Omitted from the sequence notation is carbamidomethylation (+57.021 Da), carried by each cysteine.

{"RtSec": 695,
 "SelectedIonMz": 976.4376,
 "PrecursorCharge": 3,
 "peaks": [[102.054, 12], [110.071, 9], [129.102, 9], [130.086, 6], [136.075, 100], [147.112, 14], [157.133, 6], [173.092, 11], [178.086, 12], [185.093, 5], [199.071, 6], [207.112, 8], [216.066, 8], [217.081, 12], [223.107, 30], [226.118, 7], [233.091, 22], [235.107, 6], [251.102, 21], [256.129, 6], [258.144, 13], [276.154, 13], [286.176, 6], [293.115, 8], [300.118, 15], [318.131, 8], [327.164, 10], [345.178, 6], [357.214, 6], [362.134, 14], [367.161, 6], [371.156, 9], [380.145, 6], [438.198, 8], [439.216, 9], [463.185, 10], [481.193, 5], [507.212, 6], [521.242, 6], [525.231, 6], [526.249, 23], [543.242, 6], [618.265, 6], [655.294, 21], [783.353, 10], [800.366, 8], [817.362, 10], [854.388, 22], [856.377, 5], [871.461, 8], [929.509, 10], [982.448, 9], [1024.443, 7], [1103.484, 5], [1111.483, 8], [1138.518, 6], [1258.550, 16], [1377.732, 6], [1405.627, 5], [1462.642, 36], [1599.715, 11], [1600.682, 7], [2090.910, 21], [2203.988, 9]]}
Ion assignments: 147.11 y1, 276.15 y2, 439.22 y3, 526.25 y4, 655.29 y5, 783.35 y6, 854.39 y7, 982.45 y8, 1111.48 y9, 1258.55 y10, 1405.63 y11, 1462.64 y12, 1599.72 y13, 800.37 y13²⁺, 2090.91 y17, 2203.99 y18, 251.10 b2, 380.15 b3, 481.19 b4, 129.10 y1-H2O, 130.09 y1-NH3, 258.14 y2-H2O, 233.09 b2-H2O, 362.13 b3-H2O, 463.19 b4-H2O, 223.11 a2, 173.09 int TA, 199.07 int SE-H2O, 207.11 int AY-CO, 217.08 int SE, 235.11 int AY, 286.18 int TAI, 293.12 int YE, 300.12 int SET-H2O, 318.13 int SET, 345.18 int TATA, 357.21 int ATAI, 102.05 Imm-E, 110.07 Imm-H, 136.08 Imm-Y
First choice: YSETATAIAYEQHGFFEQAQESYEK (prob. 99%)
Modified residues: none
Error: -0.8 ppm
Share of listed intensity explained: 77%
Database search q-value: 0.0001
Precursor neutral mass: 2926.291 Da
Residues whose order the peaks leave open: Y1-S2, A5-A7, A9-Q12

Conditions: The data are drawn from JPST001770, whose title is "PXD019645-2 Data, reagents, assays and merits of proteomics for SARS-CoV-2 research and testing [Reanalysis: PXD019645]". Proteolysis: trypsin. Acquisition was done on Orbitrap Fusion Lumos.